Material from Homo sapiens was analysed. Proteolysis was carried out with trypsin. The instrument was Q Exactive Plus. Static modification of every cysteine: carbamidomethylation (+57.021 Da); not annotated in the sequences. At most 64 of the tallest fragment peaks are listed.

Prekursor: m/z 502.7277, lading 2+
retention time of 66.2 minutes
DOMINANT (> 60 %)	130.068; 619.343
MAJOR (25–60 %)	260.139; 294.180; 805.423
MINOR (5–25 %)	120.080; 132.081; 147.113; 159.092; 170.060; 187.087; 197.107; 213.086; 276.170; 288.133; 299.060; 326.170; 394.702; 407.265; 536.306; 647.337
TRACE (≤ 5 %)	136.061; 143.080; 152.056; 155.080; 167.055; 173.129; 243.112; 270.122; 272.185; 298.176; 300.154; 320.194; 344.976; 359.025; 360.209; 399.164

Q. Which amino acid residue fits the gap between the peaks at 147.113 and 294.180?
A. Subtraction gives 147.067, which matches the residue mass of phenylalanine (F) (147.068).

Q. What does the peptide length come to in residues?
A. Residue count: 7.

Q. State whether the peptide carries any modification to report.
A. Yes. Modification(s): phosphorylation on T3.

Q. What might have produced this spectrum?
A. TWT[+79.9663]EIFK
Probability: 99%

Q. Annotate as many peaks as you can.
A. F immonium at 120.080, y1 at 147.113, W immonium at 159.092, a2 at 260.139, b2-H2O at 270.122, y2-H2O at 276.170, b2 at 288.133, y2 at 294.180, y3 at 407.265, y4 at 536.306, y5-H3PO4 at 619.343, y6-H3PO4 at 805.423

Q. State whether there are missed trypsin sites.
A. It has none.

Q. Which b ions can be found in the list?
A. b2.

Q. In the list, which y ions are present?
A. y1, y2, y3 and y4.

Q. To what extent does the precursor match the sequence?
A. That is an error of -0.7 ppm, since the calculated m/z is 502.7281.